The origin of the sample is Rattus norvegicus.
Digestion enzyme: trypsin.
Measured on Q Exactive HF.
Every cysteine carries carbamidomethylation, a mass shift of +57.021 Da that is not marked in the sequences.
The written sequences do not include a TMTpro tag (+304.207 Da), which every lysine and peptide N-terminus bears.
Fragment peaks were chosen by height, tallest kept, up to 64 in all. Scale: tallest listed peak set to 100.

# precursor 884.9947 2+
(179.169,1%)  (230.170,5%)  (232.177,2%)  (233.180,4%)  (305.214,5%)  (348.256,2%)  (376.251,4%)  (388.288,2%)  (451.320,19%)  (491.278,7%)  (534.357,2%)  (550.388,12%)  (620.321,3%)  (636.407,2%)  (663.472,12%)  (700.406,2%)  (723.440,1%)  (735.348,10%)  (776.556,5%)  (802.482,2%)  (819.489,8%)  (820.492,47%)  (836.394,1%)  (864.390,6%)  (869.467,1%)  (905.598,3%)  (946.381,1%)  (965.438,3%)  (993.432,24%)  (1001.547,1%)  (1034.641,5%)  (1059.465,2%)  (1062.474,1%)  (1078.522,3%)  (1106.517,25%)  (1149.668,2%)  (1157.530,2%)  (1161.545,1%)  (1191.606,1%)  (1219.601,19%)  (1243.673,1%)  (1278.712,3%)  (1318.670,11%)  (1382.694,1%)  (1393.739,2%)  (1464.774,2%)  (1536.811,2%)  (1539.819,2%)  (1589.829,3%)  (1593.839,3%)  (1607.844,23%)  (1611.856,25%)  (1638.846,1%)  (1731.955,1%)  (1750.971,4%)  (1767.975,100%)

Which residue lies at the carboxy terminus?
Lysine, symbol K.

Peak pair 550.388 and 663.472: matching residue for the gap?
The distance between the peaks is 113.084, which fits the residue mass of leucine or isoleucine (L/I), 113.084.

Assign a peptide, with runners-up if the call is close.
ADEDEEIIVK (99%)

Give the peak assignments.
- 451.320: y1
- 550.388: y2
- 663.472: y3
- 776.556: y4
- 905.598: y5
- 1034.641: y6
- 1149.668: y7
- 1278.712: y8
- 1393.739: y9
- 376.251: b1
- 491.278: b2
- 620.321: b3
- 735.348: b4
- 864.390: b5
- 993.432: b6
- 1106.517: b7
- 1219.601: b8
- 1318.670: b9
- 348.256: a1
- 836.394: a5
- 965.438: a6
- 1078.522: a7
- 1191.606: a8
- 305.214: intact tag